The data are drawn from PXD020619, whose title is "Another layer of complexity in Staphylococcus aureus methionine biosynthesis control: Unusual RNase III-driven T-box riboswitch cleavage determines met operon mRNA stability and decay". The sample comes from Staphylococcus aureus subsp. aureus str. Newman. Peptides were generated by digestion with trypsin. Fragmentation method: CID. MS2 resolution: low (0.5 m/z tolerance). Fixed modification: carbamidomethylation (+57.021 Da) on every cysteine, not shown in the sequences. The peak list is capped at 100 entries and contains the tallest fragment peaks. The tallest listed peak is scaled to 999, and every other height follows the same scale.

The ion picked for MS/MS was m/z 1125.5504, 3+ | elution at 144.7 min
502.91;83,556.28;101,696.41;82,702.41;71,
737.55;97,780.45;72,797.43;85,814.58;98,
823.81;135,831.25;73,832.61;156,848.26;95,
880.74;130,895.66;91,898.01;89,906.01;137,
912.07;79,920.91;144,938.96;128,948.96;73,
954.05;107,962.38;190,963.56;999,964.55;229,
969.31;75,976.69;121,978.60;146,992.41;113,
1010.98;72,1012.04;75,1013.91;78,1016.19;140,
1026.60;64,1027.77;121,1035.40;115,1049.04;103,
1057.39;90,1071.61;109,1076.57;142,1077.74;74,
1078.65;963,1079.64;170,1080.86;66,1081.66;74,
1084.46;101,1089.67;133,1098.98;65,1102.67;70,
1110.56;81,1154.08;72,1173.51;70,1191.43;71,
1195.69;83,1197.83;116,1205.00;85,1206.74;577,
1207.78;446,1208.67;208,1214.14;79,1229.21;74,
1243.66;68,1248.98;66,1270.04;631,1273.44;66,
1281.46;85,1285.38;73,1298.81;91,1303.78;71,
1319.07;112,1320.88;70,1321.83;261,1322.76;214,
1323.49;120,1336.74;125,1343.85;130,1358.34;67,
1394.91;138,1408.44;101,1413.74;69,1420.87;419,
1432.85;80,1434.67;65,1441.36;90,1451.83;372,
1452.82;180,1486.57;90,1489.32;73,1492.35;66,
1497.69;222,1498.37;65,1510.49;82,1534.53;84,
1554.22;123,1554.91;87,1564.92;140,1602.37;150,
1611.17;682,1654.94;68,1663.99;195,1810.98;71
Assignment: DENLDNLK[+8.0142]EEIVNEFIDEEDPENELLIK[+8.0142], probability 99%
Modifications: a heavy SILAC label on K8 and a heavy SILAC label on K28
Precursor mass error: +0.7 ppm
Protein: Polyribonucleotide nucleotidyltransferase (pnp, A6QGH3)
Location: 268-295
Taxon: Staphylococcus aureus
Observed mass: 3373.629 Da
Peaks accounted for:
- y6+, 737.55
- b7-NH3+, 797.43
- b7+, 814.58
- b14++, 832.61
- b15++, 906.01
- y15-H2O++, 912.07
- y8+, 963.56
- y8+ 13C, 964.55
- y17++, 1027.77
- y9+, 1078.65
- y18++ or b18++, 1084.46
- b20-H2O++, 1197.83
- b20++, 1206.74
- y10+, 1207.78
- y21++, 1281.46
- b11-H2O+, 1303.78
- b11+, 1321.83
- b11+ 13C, 1322.76
- y11+, 1336.74
- y23++, 1394.91
- b12+, 1420.87
- b24++, 1441.36
- y12+, 1451.83
- y12+ 13C, 1452.82
- b25++, 1497.69
- b26++, 1554.22
- y13+, 1564.92
- b27++, 1611.17
- b14+, 1663.99
- b15+, 1810.98